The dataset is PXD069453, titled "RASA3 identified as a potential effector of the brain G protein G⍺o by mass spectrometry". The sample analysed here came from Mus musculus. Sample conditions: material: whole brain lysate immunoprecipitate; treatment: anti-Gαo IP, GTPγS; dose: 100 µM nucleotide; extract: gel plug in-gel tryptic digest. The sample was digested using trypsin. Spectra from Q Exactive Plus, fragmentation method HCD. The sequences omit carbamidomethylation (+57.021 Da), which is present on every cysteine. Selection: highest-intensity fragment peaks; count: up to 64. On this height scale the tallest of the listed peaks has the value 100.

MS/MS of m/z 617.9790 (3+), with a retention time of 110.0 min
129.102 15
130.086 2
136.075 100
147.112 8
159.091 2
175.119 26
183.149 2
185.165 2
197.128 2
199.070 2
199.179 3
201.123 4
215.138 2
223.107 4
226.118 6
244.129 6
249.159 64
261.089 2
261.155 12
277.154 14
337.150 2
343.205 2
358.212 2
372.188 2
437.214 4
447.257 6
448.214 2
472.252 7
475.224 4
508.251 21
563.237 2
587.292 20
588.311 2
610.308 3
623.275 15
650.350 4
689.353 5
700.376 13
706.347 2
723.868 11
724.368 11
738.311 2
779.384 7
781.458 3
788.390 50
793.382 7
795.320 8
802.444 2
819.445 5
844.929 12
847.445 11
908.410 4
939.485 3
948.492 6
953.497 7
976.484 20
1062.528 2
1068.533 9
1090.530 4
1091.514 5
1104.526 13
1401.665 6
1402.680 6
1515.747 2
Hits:
- YLESVRPVLGDDAFDR (99%)
PTMs: none
Formula: C82H126N22O27
Theoretical neutral mass: 1850.9163 Da
Intensity explained: 61%
Cleavages seen: 11 of 15
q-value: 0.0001
Measured neutral mass: 1850.915 Da
What each peak is: y1 = 175.119, y3 = 437.214, y4 = 508.251, y5 = 623.275, y6 = 738.311, y7 = 795.320, y8 = 908.410, y10 = 1104.526, y13²⁺ = 723.868, y14²⁺ = 788.390, y15²⁺ = 844.929, b2 = 277.154, y14-H2O²⁺ = 779.384, a2 = 249.159, int PV = 197.128, int ESVR = 472.252, imm(Y) = 136.075, y13²⁺ iso1 = 724.368
Probable second peptide in the scan: RAPFDLFENK, charge 2, m/z 618.82; its peaks: y1 = 147.112, y2 = 261.155, b5 = 587.292, y5 = 650.350, b6 = 700.376, b7 = 847.445, b8 = 976.484, b9 = 1090.530